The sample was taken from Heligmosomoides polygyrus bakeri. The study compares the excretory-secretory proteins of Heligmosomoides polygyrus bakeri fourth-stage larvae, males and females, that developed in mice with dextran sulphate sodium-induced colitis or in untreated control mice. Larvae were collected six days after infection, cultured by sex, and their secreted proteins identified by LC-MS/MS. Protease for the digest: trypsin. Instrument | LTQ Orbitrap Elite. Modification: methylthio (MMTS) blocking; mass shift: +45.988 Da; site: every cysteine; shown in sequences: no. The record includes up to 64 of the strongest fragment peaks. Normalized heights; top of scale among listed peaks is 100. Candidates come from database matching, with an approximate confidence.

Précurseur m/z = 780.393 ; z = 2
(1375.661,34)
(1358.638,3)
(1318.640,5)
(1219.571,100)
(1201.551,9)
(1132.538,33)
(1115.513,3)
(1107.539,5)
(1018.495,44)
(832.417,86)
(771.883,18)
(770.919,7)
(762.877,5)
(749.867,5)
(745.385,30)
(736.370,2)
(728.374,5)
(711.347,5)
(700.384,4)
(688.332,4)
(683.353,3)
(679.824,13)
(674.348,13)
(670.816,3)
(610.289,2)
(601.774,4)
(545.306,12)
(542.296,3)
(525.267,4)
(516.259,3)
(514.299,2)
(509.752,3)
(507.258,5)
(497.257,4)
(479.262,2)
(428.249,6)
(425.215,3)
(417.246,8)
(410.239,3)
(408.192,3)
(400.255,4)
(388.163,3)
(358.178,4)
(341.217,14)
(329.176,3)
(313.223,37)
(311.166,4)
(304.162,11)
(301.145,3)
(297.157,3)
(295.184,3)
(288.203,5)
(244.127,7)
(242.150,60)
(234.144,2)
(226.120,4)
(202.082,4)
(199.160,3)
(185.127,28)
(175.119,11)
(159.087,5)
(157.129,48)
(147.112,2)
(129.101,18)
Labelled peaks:
- 175.119: y1 +R
- 304.162: y2 +E
- 417.246: y3 +I
- 545.306: y4 +Q
- 674.348: y5 +E
- 745.385: y6 +A
- 832.417: y7 +S
- 1018.495: y8 +W
- 509.752: y8++
- 1132.538: y9 +N
- 1219.571: y10 +S
- 610.289: y10++
- 1318.640: y11 +V
- 1375.661: y12 +G
- 688.332: y12++
- 185.127: b2 +AI
- 242.150: b3 +G
- 341.217: b4 +V
- 428.249: b5 +S
- 542.296: b6 +N
- 728.374: b7 +W
- 1115.513: y9-NH3
- 1201.551: y10-H2O
- 601.774: y10-NH3++
- 1358.638: y12-NH3
- 679.824: y12-NH3++
- 410.239: b5-H2O
- 525.267: b6-NH3
- 711.347: b7-NH3
- 313.223: a4
- 400.255: a5
- 514.299: a6
- 771.883: precursor-NH3++
- 202.082: internal-SN
- 226.120: internal-GVS-H2O
- 244.127: internal-GVS
- 388.163: internal-SNW
Possible identities:
1. AIGVSNWSAEQIER [99%]
Modified residues: none | Elemental formula: C67H106N20O23 | Intensity explained: 80% | Cleavages seen: 12 of 13 | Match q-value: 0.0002 | From protein: Aldo_ket_red domain-containing protein (HPBE_LOCUS11560, A0A183FTW3) | Species: Heligmosomoides polygyrus | Neutral mass: 1558.771 Da | Residues whose order the peaks leave open: A1-I2